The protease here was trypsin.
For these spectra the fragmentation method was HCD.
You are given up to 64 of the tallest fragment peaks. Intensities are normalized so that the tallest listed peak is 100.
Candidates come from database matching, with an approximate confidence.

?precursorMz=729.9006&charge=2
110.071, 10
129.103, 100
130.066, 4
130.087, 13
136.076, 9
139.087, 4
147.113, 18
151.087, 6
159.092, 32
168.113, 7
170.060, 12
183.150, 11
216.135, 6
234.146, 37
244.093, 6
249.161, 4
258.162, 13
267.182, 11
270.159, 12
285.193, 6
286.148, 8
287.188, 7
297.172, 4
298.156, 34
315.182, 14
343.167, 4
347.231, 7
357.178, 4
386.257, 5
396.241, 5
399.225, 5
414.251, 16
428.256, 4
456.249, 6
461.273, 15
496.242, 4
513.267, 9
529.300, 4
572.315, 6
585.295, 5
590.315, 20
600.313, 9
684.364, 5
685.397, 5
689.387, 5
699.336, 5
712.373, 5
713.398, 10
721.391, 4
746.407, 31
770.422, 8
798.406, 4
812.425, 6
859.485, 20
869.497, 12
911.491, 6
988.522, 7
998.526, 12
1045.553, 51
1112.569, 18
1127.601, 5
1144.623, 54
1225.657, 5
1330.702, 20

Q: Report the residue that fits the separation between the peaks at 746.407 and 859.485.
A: Gap of 113.078 observed, consistent with residue mass 113.084 for leucine or isoleucine (L/I).

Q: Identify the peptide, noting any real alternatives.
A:
  KWVGEIGVENISK (confidence 99%)

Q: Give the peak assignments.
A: y1-H2O at 129.10, y11 at 1144.62, y10 at 1045.55, y2 at 234.15, b2-NH3 at 298.16, imm W at 159.09, y7 at 746.41, y8 at 859.49, y12 at 1330.70, y5 at 590.32, b10 at 1112.57, y1 at 147.11, b3 at 414.25, y4 at 461.27, b2 at 315.18, y1-NH3 at 130.09, b8 at 869.50, b9 at 998.53, b6 at 713.40, b5 at 600.31, b7 at 770.42, y3 at 347.23, a2 at 287.19, y9 at 988.52, y2-H2O at 216.14, int VENI at 456.25, int EN at 244.09, y6 at 689.39, int VGEI at 399.23, b11 at 1225.66, a3 at 386.26, y11-NH3 at 1127.60, b3-H2O at 396.24, b2-H2O at 297.17, precursor-NH3++ at 721.39, int ENI at 357.18

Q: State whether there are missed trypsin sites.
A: Count: 1. Location: after K1.

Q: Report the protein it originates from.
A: Ribulose bisphosphate carboxylase/oxygenase activase, chloroplastic (RcaB, Q9M4V3), residues 353 to 365 (shared; other genes: 6).

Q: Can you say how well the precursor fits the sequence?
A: The calculated m/z comes out at 729.9012, for an error of -0.8 ppm.